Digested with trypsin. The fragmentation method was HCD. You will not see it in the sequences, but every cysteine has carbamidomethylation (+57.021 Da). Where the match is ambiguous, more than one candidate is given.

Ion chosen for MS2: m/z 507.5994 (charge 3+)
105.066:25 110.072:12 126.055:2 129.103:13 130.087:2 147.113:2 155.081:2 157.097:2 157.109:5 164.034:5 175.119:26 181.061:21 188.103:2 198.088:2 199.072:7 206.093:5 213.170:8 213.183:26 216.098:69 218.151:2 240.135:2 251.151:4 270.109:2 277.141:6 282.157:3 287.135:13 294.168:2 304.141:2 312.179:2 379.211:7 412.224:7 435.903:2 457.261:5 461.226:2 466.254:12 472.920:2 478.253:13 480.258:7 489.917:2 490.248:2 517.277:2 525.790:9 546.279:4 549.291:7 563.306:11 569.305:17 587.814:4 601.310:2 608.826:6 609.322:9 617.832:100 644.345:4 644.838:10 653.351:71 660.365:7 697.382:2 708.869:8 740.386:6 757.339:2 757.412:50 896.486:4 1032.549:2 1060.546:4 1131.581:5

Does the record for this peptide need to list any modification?
Negative.

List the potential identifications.
SQAPSHRPPPPGHR
Est. probability: 0.99

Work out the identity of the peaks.
- Imm-H, 110.07
- int. PG, 155.08
- y1-H2O, 157.11
- y1, 175.12
- a2, 188.10
- b2-H2O, 198.09
- b2-NH3, 199.07
- b2, 216.10
- b3-NH3, 270.11
- y5++, 282.16
- b3, 287.14
- y2-H2O, 294.17
- y2, 312.18
- y7++, 379.21
- y11+++, 412.22
- y12+++, 435.90
- y8++, 457.26
- y4, 466.25
- int. PSHR, 478.25
- y9-NH3++, 517.28
- y9++, 525.79
- y5-NH3, 546.28
- y5, 563.31
- y10++, 569.31
- y11-H2O++, 608.83
- y11-NH3++, 609.32
- y11++, 617.83
- y12-H2O++, 644.35
- y12-NH3++, 644.84
- y12++, 653.35
- y6, 660.37
- y13-NH3++, 708.87
- y7-NH3, 740.39
- y7, 757.41
- y8-NH3, 896.49